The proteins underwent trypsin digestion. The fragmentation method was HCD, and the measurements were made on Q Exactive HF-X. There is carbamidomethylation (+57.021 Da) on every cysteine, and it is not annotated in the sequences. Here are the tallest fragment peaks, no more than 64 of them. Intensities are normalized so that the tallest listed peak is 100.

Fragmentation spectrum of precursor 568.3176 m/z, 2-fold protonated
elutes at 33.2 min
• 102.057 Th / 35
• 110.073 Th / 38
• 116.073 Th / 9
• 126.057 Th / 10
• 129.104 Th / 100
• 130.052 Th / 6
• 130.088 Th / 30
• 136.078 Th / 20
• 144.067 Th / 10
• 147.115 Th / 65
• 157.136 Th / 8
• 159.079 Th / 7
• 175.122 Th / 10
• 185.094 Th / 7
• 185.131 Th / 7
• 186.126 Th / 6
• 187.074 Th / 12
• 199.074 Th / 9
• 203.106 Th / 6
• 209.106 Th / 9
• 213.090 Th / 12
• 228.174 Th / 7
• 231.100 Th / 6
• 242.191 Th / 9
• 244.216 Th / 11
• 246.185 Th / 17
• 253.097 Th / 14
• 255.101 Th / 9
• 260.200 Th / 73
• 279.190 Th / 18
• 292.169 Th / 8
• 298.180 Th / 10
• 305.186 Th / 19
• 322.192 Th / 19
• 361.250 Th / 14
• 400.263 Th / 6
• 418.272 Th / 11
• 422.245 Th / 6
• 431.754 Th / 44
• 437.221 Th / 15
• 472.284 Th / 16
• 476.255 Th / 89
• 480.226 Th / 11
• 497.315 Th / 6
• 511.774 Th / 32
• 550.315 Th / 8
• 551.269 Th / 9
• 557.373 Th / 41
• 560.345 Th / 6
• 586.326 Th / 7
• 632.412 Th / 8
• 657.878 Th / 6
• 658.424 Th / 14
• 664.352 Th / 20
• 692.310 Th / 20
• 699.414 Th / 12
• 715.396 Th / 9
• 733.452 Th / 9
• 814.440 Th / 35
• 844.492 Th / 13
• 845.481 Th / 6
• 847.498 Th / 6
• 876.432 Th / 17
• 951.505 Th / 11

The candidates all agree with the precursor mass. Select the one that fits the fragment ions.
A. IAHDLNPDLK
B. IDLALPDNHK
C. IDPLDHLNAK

Answer: A
A count of matched b and y ions gives 14 for A, 2 for B and 2 for C.

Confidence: 0.99
Interpreted peaks:
110.07	Imm-H
129.10	y(1)-H2O
130.09	y(1)-NH3
147.12	y(1)
157.14	a(2)
185.09	int. PD-CO
185.13	b(2)
209.11	int. AH
213.09	int. PD
242.19	y(2)-H2O
253.10	int. HD
260.20	y(2)
322.19	b(3)
437.22	b(4)
472.28	y(4)
476.26	y(8)++
480.23	int. HDLN
511.77	y(9)++
586.33	y(5)
664.35	b(6)
699.41	y(6)
814.44	y(7)
876.43	b(8)
951.51	y(8)